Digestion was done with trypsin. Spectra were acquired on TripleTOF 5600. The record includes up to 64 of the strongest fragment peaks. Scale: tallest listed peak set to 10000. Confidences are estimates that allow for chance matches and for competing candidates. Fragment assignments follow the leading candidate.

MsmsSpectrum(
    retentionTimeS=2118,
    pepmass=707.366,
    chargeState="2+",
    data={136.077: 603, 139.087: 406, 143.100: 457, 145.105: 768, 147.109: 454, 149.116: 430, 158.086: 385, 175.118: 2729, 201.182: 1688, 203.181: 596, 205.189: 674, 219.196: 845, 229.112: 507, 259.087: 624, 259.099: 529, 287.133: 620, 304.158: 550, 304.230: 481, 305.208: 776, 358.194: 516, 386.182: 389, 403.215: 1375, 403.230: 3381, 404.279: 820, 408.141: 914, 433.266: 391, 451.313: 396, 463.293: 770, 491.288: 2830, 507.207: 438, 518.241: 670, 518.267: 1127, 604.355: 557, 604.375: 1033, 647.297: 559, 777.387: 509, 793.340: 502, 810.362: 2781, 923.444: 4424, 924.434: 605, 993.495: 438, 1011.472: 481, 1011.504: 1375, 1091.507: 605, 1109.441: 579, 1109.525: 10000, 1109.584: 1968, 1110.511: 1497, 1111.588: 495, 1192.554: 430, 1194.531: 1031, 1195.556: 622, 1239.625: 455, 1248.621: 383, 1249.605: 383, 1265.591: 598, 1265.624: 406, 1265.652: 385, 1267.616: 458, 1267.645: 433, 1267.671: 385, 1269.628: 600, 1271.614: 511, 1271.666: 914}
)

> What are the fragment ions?
y(1) 175.118, y(2) 304.158, y(3) 403.230, y(5) 647.297, y(6) 810.362, y(7) 923.444, b(1) 491.288, b(2) 604.375, b(5) 1011.504, b(7) 1239.625, y(2)-NH3 287.133, y(6)-NH3 793.340, b(5)-H2O 993.495, a(1) 463.293, internal YED 408.141, internal YEDV 507.207, Imm-Y 136.077

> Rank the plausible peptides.
(+304.21)-WIYEDVER, 0.99

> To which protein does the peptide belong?
Calumenin (CALU, A0ABI7WYV0), residues 104 to 111.

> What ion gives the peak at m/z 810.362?
Peak at m/z 810.362, assigned y(6): the last 6 residues (YEDVER), charge 1+.

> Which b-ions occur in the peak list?
b1, b2, b5 and b7.

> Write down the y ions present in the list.
y1, y2, y3, y5, y6 and y7.